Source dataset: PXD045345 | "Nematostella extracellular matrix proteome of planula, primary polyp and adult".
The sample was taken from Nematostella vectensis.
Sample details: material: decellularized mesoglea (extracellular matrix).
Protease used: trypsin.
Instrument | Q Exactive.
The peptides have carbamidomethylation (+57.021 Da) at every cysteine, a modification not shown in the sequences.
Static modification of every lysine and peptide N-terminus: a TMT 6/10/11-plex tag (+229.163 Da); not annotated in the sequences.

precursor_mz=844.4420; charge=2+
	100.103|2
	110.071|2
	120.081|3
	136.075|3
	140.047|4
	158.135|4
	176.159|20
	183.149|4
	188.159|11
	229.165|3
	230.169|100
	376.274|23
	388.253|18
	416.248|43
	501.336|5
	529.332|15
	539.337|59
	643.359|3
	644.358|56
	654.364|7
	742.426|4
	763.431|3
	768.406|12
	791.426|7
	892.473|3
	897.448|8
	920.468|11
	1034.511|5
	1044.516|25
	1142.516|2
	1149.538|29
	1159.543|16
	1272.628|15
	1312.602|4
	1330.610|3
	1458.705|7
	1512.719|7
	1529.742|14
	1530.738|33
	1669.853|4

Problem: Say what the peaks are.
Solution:
- 376.274: y1 +K
- 539.337: y2 +Y
- 654.364: y3 +D
- 768.406: y4 +N
- 897.448: y5 +E
- 1044.516: y6 +F
- 1159.543: y7 +D
- 1272.628: y8 +I
- 416.248: b1 +W
- 529.332: b2 +I
- 644.358: b3 +D
- 791.426: b4 +F
- 920.468: b5 +E
- 1034.511: b6 +N
- 1149.538: b7 +D
- 1312.602: b8 +Y
- 1142.516: y7-NH3
- 388.253: a1
- 501.336: a2
- 763.431: a4
- 892.473: a5
- 120.081: imm. F
- 136.075: imm. Y
- 230.169: whole tag

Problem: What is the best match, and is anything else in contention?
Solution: WIDFENDYK (99%)

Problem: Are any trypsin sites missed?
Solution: No.